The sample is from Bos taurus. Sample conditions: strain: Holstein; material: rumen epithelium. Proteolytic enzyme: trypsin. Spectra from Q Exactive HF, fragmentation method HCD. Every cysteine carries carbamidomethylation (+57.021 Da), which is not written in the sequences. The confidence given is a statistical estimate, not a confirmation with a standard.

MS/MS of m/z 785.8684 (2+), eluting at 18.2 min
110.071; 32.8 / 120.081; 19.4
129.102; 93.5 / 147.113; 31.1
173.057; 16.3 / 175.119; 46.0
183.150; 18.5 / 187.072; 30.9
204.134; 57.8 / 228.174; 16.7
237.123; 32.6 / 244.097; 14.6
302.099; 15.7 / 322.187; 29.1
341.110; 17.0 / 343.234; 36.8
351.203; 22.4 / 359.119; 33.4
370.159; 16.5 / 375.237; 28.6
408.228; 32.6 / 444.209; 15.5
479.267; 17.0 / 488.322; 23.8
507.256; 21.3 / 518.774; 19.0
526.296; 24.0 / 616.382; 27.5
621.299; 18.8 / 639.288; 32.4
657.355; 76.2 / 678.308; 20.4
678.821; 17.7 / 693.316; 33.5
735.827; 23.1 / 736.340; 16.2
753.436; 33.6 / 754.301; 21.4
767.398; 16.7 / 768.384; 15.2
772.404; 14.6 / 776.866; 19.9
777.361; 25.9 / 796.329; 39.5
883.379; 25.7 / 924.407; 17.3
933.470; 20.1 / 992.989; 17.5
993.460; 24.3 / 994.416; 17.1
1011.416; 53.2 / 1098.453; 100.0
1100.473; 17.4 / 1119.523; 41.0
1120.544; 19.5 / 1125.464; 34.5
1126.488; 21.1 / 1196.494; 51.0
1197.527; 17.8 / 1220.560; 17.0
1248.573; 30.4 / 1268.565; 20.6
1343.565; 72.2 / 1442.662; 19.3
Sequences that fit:
1. KVFANQEDCAGFGK (prob. 0.99)
Modifications: only the fixed ones
Chemical formula: C68H103N19O22S
Monoisotopic mass: 1569.7246 Da
Precursor mass error: -1.5 ppm
Explained intensity: 35%
Cleavages seen: 11 of 13
Neutral mass: 1569.722 Da
Order taken from the database: Q6-D8
Peaks accounted for: immonium F (120.081); y1-H2O (129.102); y1 (147.113); y2 (204.134); b2 (228.174); y3 (351.203); b3 (375.237); y4 (408.228); y5 (479.267); y6 (639.288); precursor-H2O++ (776.866); precursor-NH3++ (777.361); y9 (1011.416); y10 (1125.464); y11 (1196.494); b11 (1220.560); y12 (1343.565); y13 (1442.662)
Likely also present: DGEGLSSQCECSIK/2 at m/z 785.32, with b2 (173.057); b3 (302.099); b4 (359.119); y4 (507.256); y6 (796.329); y9 (1098.453); y11 (1268.565)